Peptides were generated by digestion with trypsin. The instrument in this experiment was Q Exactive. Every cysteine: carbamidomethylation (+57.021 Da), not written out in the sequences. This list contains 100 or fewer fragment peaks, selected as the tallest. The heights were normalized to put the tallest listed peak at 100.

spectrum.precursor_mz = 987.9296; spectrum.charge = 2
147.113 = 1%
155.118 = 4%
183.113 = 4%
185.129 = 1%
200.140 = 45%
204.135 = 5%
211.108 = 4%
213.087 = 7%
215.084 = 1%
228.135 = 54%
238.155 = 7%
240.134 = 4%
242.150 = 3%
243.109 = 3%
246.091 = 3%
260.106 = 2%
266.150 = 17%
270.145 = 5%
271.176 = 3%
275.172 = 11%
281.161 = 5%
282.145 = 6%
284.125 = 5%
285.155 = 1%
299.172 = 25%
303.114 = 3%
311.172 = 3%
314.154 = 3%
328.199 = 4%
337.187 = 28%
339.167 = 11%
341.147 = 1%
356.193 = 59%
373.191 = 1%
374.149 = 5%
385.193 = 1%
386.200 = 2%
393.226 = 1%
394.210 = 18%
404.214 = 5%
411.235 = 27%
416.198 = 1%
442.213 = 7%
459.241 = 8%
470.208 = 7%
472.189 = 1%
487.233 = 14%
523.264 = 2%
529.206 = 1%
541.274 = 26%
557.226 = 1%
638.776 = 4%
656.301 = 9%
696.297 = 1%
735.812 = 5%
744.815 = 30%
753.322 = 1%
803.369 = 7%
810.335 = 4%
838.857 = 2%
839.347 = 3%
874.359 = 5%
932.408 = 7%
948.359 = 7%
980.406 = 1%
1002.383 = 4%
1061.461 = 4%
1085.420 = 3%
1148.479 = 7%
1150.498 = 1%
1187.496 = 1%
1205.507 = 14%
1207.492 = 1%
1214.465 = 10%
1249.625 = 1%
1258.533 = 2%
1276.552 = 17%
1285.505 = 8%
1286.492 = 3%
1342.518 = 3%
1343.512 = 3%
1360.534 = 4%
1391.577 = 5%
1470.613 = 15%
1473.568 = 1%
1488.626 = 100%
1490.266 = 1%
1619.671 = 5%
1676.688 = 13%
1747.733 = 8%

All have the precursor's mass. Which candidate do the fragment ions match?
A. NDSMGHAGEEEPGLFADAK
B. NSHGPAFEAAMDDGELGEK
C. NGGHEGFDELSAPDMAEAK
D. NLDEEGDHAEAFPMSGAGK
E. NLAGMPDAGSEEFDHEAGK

Option E, NLAGMPDAGSEEFDHEAGK. Series b and y, matched ions: 2 for A, 2 for B, 3 for C, 6 for D and 26 for E.

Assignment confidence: 99%
Ions assigned:
ion	m/z
y1+	147.113
internal LA	185.129
a2+	200.140
y2+	204.135
b2-NH3+	211.108
internal PD	213.087
b2+	228.135
internal LAG	242.150
internal AGM	260.106
a3+	271.176
y3+	275.172
b3-H2O+	281.161
b3-NH3+	282.145
internal PDA	284.125
b3+	299.172
a4+	328.199
b4-NH3+	339.167
internal PDAG	341.147
b4+	356.193
internal LAGM	373.191
y4-H2O+	386.200
y4+	404.214
a5+	459.241
b5-NH3+	470.208
b5+	487.233
y5-H2O+	523.264
internal EFDH	529.206
y5+	541.274
y12++	638.776
y6+	656.301
y13++	696.297
y14-H2O++	735.812
y14++	744.815
b8-NH3+	753.322
y7+	803.369
y15++	810.335
y17++	874.359
y8+	932.408
y9+	1061.461
y10+	1148.479
y11-H2O+	1187.496
y11+	1205.507
y12-H2O+	1258.533
y12+	1276.552
y13+	1391.577
y14-H2O+	1470.613
y14+	1488.626
y15+	1619.671
y16+	1676.688
y17+	1747.733